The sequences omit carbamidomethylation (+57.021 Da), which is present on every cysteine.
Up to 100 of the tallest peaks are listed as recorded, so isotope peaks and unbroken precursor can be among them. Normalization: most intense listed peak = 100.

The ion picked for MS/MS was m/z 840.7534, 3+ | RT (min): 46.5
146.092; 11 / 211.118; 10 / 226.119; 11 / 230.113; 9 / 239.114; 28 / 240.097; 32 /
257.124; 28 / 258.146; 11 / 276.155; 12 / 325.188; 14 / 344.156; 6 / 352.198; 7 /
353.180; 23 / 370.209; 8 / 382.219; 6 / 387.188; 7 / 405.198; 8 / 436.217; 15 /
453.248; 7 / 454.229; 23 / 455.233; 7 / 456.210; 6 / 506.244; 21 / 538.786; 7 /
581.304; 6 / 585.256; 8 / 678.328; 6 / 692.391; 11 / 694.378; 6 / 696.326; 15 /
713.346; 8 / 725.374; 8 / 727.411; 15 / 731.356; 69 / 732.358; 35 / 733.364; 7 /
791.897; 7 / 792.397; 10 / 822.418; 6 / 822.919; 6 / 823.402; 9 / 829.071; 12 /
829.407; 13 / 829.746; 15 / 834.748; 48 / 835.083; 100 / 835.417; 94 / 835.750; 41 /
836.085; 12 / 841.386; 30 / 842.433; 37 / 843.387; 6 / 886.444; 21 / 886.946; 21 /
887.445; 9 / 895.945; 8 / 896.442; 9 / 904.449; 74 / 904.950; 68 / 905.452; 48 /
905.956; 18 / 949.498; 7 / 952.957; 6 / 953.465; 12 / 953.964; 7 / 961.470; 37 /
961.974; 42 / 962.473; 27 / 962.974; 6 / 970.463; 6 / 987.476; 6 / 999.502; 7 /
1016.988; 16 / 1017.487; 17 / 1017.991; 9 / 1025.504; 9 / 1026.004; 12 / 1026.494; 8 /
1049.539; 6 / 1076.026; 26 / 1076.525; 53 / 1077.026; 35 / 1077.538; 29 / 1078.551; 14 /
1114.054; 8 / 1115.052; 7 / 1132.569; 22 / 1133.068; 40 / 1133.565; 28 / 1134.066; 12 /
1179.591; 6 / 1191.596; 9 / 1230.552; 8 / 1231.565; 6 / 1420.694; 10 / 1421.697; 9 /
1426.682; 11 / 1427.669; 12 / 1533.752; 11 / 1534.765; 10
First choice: QQITQNPQRPVNEQQPQTEEK [firm, 99%]
Modifications: none
Calculated monoisotopic mass: 2519.2364 Da
Mass error: +0.8 ppm
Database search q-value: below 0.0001
Protein's organism: Bdellovibrio bacteriovorus
Order taken from the database: P7-Q8, P10-V11, N12-E13, P16-Q17, E20-K21
Peak labels: 276.155 (y2 +EK); 405.198 (y3 +E); 506.244 (y4 +T); 731.356 (y6 +PQ); 987.476 (y8 +QQ); 1230.552 (y10 +NE); 1426.682 (y12 +PV); 791.897 (y13^2 +R); 904.449 (y15^2 +PQ); 961.470 (y16^2 +N); 1025.504 (y17^2 +Q); 1076.026 (y18^2 +T); 1132.569 (y19^2 +I); 257.124 (b2 +QQ); 370.209 (b3 +I); 713.346 (b6 +TQN); 1533.752 (b13); 258.146 (y2-H2O); 387.188 (y3-H2O); 895.945 (y15-NH3^2); 952.957 (y16-NH3^2); 1016.988 (y17-NH3^2); 239.114 (b2-H2O); 240.097 (b2-NH3); 352.198 (b3-H2O); 353.180 (b3-NH3); 453.248 (b4-H2O); 454.229 (b4-NH3); 581.304 (b5-H2O); 696.326 (b6-NH3); 792.397 (b7-H2O); 538.786 (b9-H2O^2); 822.418 (b14-H2O^2); 886.444 (b15-H2O^2); 999.502 (b17-NH3^2); 1049.539 (b18-H2O^2); 1114.054 (b19-H2O^2); 834.748 (precursor-H2O^3); 835.083 (precursor-NH3^3); 226.119 (int. PQ); 230.113 (int. TQ); 344.156 (int. TQN); 382.219 (int. PQR); 456.210 (int. PQTE); 455.233 (b4-NH3 M+1); 732.358 (y6 M+1); 733.364 (y6 M+2); 822.919 (b14-H2O^2 M+1); 835.417 (precursor-NH3^3 M+1); 835.750 (precursor-NH3^3 M+2); 836.085 (precursor-NH3^3 M+3); 886.946 (b15-H2O^2 M+1); 887.445 (b15-H2O^2 M+2); 896.442 (y15-NH3^2 M+1); 904.950 (y15^2 M+1); 905.452 (y15^2 M+2); 905.956 (y15^2 M+3); 953.465 (y16-NH3^2 M+1); 953.964 (y16-NH3^2 M+2); 961.974 (y16^2 M+1); 962.473 (y16^2 M+2); 962.974 (y16^2 M+3); 1017.487 (y17-NH3^2 M+1); 1017.991 (y17-NH3^2 M+2); 1026.004 (y17^2 M+1); 1076.525 (y18^2 M+1); 1077.026 (y18^2 M+2); 1133.068 (y19^2 M+1); 1133.565 (y19^2 M+2); 1134.066 (y19^2 M+3); 1231.565 (y10 M+1); 1534.765 (b13 M+1)

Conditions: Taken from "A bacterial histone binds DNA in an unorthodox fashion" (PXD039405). Sample details: organism: Bdellovibrio bacteriovorus; material: cells; extract: whole cell extract; method: Q Exactive, HCD, 120 min gradient. Digestion: trypsin. Fragmentation was done with HCD.